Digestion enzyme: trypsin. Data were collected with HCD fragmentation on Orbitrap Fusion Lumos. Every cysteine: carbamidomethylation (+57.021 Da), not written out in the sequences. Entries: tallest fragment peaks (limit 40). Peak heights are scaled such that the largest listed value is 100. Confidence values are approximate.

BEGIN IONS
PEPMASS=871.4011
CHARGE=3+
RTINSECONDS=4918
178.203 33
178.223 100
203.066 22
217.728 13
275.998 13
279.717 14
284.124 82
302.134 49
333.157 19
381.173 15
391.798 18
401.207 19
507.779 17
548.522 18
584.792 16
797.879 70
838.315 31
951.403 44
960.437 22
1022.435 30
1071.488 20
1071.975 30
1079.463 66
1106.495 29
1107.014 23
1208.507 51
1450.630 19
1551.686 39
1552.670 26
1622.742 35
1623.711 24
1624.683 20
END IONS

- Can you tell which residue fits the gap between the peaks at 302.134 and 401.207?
  Observed 99.073, residue mass 99.068, matched to valine (V).

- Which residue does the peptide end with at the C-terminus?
  Arginine, written R.

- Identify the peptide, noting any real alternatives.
  * DSVVAGFQWATK[GG]EGALCEENMR (99%)

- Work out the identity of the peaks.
  203.066 b2 | 284.124 b3-H2O | 302.134 b3 | 333.157 int GFQ | 401.207 b4 | 838.315 y6 | 951.403 y7 | 1022.435 y8 | 1079.463 y9 | 1106.495 y18 2+ | 1208.507 y10 | 1450.630 y11 | 1551.686 y12 | 1622.742 y13

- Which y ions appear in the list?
  y6, y7, y8, y9, y10, y11, y12, y13 and y18.

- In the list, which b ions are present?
  b2, b3 and b4.

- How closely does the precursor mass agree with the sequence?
  The calculated value is m/z 871.4005, and the resulting error is +0.7 ppm.

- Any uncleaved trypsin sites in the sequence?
  None present.